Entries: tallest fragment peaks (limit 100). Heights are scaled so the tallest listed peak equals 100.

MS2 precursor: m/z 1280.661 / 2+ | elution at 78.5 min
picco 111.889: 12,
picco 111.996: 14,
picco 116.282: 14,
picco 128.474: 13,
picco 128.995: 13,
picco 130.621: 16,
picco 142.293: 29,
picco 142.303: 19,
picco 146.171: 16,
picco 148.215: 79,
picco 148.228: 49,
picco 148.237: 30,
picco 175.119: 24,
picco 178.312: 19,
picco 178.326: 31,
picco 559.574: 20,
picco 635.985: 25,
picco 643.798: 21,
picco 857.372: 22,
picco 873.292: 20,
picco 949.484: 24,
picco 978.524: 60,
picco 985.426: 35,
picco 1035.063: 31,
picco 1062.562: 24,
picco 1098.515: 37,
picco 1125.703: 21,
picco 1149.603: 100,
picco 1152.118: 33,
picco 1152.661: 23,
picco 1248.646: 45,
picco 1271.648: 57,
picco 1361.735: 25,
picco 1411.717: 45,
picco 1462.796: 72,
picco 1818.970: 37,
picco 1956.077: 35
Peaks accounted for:
- y_1 +R, 175.119
- y_7, 949.484
- y_8 +L, 1062.562
- y_9 +S, 1149.603
- y_10 +V, 1248.646
- y_11 +L, 1361.735
- y_12 +T, 1462.796
- y_15 +DQL, 1818.970
- y_16++ +H, 978.524
- y_17++ +L, 1035.063
- y_19++ +AY, 1152.118
- b_8, 857.372
- b_9 +Q, 985.426
- b_10 +L, 1098.515
- b_13 +TLV, 1411.717
- prec-H2O++, 1271.648
Call: AADAYLHDQLTLVSLQNQLYQR [99%]
Molecular formula: C113H178N32O36
Share of listed intensity explained: 56%
Bond coverage: 13 of 21
Neutral mass: 2559.307 Da

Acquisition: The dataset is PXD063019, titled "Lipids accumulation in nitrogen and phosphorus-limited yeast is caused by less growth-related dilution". Species listed for the study: Yarrowia lipolytica and Rhodotorula toruloides. The proteins were cleaved with trypsin. Precursors were fragmented using HCD.